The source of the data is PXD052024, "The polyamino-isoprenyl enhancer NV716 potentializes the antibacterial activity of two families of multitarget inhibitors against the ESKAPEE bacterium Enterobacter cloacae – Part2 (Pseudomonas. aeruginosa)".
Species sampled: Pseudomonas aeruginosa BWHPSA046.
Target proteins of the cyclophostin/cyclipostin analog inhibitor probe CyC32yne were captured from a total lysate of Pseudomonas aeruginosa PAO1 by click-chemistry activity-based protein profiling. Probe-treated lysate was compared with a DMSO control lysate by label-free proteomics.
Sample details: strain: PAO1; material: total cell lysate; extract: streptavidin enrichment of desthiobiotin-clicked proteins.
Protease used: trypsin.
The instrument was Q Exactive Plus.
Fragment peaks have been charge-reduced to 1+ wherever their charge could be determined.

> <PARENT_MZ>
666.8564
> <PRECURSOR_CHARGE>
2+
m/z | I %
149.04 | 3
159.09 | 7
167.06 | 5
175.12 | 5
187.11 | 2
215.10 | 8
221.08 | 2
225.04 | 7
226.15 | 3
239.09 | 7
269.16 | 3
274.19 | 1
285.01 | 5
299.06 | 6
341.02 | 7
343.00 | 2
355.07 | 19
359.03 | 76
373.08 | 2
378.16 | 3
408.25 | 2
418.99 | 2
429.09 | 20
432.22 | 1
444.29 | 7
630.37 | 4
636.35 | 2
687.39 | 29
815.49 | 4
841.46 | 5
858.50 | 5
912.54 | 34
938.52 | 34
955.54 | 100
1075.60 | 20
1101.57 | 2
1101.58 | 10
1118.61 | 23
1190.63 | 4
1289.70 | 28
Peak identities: 159.09 is imm. W, 175.12 is y_1, 187.11 is a_2, 215.10 is b_2, 269.16 is internal PK(carb), 274.19 is y_2, 378.16 is b_3, 432.22 is internal YPK(carb), 444.29 is y_4, 630.37 is y_5, 687.39 is y_6, 841.46 is y_7-NH3, 858.50 is y_7, 938.52 is y_8-NH3, 955.54 is y_8, 1101.58 is y_9-NH3, 1118.61 is y_9
Possible sequences: {"VDYPK(carb)GWGLVR": "90%"}
Modifications: carbamylation on K5; Chemical formula: C62H93N17O16; Cleavages seen: 8 of 10; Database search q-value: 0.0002; Protein: Phosphomannomutase/phosphoglucomutase (algC, P26276); Organism: Pseudomonas aeruginosa; Measured neutral mass: 1331.698 Da; Residues whose order the peaks leave open: V1-D2, G8-L9